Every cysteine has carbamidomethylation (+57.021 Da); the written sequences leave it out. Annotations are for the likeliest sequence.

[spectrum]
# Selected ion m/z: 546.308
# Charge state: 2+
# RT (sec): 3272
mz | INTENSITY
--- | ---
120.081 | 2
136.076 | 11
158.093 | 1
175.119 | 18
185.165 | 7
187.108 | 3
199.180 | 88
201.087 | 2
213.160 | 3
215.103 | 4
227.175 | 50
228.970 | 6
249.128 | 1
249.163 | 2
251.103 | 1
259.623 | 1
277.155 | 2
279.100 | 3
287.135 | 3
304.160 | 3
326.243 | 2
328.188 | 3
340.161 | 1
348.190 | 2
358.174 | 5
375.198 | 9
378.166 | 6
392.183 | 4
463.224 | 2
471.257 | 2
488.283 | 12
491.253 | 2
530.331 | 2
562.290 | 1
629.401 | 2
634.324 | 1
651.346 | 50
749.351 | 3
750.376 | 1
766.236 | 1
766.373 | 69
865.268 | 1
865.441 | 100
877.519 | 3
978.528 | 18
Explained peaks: 136.076 imm. Y, 158.093 y(1)-NH3, 175.119 y(1), 185.165 LV-CO internal, 187.108 VD-CO internal, 199.180 a(2), 201.087 AE internal, 213.160 LV internal, 215.103 VD internal, 227.175 b(2), 251.103 DY-CO internal, 277.155 YL internal, 279.100 DY internal, 287.135 y(2)-NH3, 304.160 y(2), 326.243 b(3), 328.188 LVD internal, 348.190 YLA internal, 358.174 y(3)-NH3, 375.198 y(3), 378.166 VDY internal, 392.183 DYL internal, 471.257 y(4)-NH3, 488.283 y(4), 491.253 LVDY internal, 634.324 y(5)-NH3, 651.346 y(5), 749.351 y(6)-NH3, 766.373 y(6), 865.441 y(7), 978.528 y(8)
Suggested sequence: LLVDYLAER
Chance of being right: 0.99
Elemental formula: C50H82N12O15
Calculated monoisotopic mass: 1090.6023 Da
Intensity explained: 95%
Cleavages seen: 8 of 8
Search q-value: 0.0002
Neutral mass: 1090.601 Da
Order taken from the database: none

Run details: The sample: organism: Metallosphaera javensis; material: whole cells; treatment: none (host monoculture). Protein digestion was performed with trypsin. MS/MS on Orbitrap Exploris 480, fragmentation by HCD.